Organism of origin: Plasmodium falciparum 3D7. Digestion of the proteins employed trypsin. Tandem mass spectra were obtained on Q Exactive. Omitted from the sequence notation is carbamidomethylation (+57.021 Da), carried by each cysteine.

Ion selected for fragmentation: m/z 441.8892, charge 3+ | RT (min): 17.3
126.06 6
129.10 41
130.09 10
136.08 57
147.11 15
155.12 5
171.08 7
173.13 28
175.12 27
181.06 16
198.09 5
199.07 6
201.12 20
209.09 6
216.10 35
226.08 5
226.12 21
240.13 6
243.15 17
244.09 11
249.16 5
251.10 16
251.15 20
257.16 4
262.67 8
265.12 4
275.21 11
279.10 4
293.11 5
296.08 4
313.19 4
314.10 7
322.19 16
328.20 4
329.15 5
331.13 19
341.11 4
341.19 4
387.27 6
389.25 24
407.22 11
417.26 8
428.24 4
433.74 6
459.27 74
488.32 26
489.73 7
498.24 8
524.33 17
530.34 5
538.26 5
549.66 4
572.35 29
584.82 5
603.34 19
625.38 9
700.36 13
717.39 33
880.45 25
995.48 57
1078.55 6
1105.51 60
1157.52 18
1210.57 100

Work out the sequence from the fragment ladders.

The precursor at m/z 441.8892, charge 3+, has a neutral mass of 1322.646 Da.

Here is the y series, read from the C-terminus and starting from water plus a proton (19.018):
y1 147.11: +128.09 = K
y2 275.21: +128.10 = K
y3 389.25: +114.04 = N
y4 488.32: +99.07 = V
y5 603.34: +115.02 = D
y6 717.39: +114.05 = N
y7 880.45: +163.06 = Y
y8 995.48: +115.03 = D
y10 1210.57: +215.09 = a gap (could be N + T, or Q + S, in either order)
Interval from the last y ion to the full peptide (MH+): 113.08 = L/I

What the steps support is L[215.09]DYNDVNKK; they leave the rest open. Mass does not tell L from I, so L stands for either.

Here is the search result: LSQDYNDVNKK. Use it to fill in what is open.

The gap of 215.09 is SQ, calculated 215.091.
Peptide mass: 1322.647 Da (calculated).

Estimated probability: 99%
Interpreted peaks: 1210.57 -> y10; 136.08 -> Y immonium; 995.48 -> y8; 129.10 -> y1-H2O; 216.10 -> int. SQ; 717.39 -> y6; 173.13 -> a2; 488.32 -> y4; 880.45 -> y7; 389.25 -> y3; 201.12 -> b2; 331.13 -> int. SQD; 603.34 -> y5; 243.15 -> int. NK; 251.10 -> int. DY-CO; 147.11 -> y1; 700.36 -> y6-NH3; 275.21 -> y2; 244.09 -> int. QD; 130.09 -> y1-NH3; 498.24 -> y8++; 489.73 -> y8-NH3++; 198.09 -> int. SQ-H2O; 329.15 -> int. NDV; 279.10 -> int. DY